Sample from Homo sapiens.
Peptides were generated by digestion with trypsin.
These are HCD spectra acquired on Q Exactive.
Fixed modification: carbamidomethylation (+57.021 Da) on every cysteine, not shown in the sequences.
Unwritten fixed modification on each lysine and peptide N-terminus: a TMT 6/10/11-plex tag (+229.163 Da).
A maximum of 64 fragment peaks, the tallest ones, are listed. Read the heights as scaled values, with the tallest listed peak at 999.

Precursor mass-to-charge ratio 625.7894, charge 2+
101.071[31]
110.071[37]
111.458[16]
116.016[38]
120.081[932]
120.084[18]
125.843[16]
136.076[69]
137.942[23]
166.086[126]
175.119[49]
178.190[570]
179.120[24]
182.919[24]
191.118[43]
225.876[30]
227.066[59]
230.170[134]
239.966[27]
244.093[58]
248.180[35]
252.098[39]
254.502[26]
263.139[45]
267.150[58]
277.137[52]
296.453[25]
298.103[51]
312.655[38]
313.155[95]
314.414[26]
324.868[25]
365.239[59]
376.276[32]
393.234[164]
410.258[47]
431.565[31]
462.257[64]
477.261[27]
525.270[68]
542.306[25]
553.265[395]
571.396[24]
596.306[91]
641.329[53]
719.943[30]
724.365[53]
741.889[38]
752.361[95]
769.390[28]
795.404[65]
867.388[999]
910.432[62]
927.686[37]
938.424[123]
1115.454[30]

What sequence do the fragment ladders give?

Precursor m/z 625.7894 at 2+ works out to 1249.564 Da neutral mass.

The b series goes from the N-terminus, and its starting value is a proton (1.007):
b1 393.234: +392.227 = Y with the terminal +229.16
b2 553.265: +160.031 = C(+57.02)
b4 752.361: +199.096 = perhaps A + Q (order unknown)
b5 867.388: +115.027 = D
b6 938.424: +71.036 = A
From the final b ion to the whole peptide (MH+ minus water): 294.14 = possibly F + F

These singly charged ions give only part of the sequence: YC[199.096 Da]DA[294.14 Da].

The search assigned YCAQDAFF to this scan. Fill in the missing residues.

The gap of 199.096 is AQ, calculated 199.096.
The gap of 294.14 is FF, calculated 294.137.
Calculated mass 1249.564 Da; observed 1249.564 Da.

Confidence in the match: 0.99
Matched peaks: imm(Q) = 101.071, imm(F) = 120.081, imm(Y) = 136.076, y(1) = 166.086, tag ion = 230.170, internal-QD = 244.093, y(2) = 313.155, a(1) = 365.239, b(1) = 393.234, a(2) = 525.270, b(2) = 553.265, a(3) = 596.306, a(4) = 724.365, b(4) = 752.361, b(5) = 867.388, a(6) = 910.432, b(6) = 938.424